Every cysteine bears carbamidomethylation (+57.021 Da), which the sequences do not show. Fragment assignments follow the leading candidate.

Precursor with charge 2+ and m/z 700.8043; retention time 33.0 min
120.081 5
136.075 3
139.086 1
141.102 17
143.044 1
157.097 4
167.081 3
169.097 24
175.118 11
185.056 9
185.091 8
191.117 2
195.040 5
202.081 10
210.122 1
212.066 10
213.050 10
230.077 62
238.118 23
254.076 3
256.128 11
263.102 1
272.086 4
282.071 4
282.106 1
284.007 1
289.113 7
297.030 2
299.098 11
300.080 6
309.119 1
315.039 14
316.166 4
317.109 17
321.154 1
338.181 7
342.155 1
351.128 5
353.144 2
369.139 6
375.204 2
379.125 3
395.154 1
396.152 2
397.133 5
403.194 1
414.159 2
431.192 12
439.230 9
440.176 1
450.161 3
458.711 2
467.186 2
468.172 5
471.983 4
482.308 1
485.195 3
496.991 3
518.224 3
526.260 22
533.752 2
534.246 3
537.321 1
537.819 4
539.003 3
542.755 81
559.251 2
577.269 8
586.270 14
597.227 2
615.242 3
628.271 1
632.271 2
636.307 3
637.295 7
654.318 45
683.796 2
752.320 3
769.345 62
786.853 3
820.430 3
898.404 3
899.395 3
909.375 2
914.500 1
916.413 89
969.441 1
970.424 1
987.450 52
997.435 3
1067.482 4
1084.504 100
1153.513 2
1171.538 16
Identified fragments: y(9) = 1084.504 | y(7) = 916.413 | y(9)²⁺ = 542.755 | b(2) = 230.077 | y(6) = 769.345 | y(8) = 987.450 | y(5) = 654.318 | int PA = 169.097 | int SPA-H2O = 238.118 | y(4) = 526.260 | b(3) = 317.109 | int PA-CO = 141.102 | y(10) = 1171.538 | y(10)²⁺ = 586.270 | int PAFD = 431.192 | y(1) = 175.118 | int SPA = 256.128 | b(3)-H2O = 299.098 | b(2)-H2O = 212.066 | b(2)-NH3 = 213.050 | a(2) = 202.081 | y(3) = 439.230 | int SP = 185.091 | y(10)-H2O²⁺ = 577.269 | y(5)-NH3 = 637.295 | a(3) = 289.113 | y(2) = 338.181 | b(3)-NH3 = 300.080 | b(4)-NH3 = 397.133 | Imm-F = 120.081 | b(5)-NH3 = 468.172 | y(9)-NH3 = 1067.482 | int SP-CO = 157.097 | int PAF = 316.166 | b(5) = 485.195 | y(7)-NH3 = 899.395 | y(9)-NH3²⁺ = 534.246 | y(6)-NH3 = 752.320 | b(6)-NH3 = 615.242 | y(5)-H2O = 636.307 | Imm-Y = 136.075 | y(7)-H2O = 898.404 | int SP-H2O = 167.081 | y(9)-H2O²⁺ = 533.752 | int PAFDQ = 559.251 | b(6) = 632.271 | y(7)²⁺ = 458.711 | b(4)-H2O = 396.152 | b(5)-H2O = 467.186 | b(4) = 414.159 | int FD = 263.102 | y(8)-H2O = 969.441 | int SPAF = 403.194 | y(2)-NH3 = 321.154 | y(8)-NH3 = 970.424
Ranking:
1. DNSPAFDQSTYR (0.99)
Elemental formula: C59H85N17O23
Cleavages seen: 10 of 11
Protein: Protocadherin alpha-C2 (PCDHAC2, Q9Y5I4)
Taxon: Homo sapiens
Precursor neutral mass: 1399.594 Da
Order not fixed by the main ion series: D1-N2

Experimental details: Organism: Homo sapiens. The data were collected using HCD fragmentation.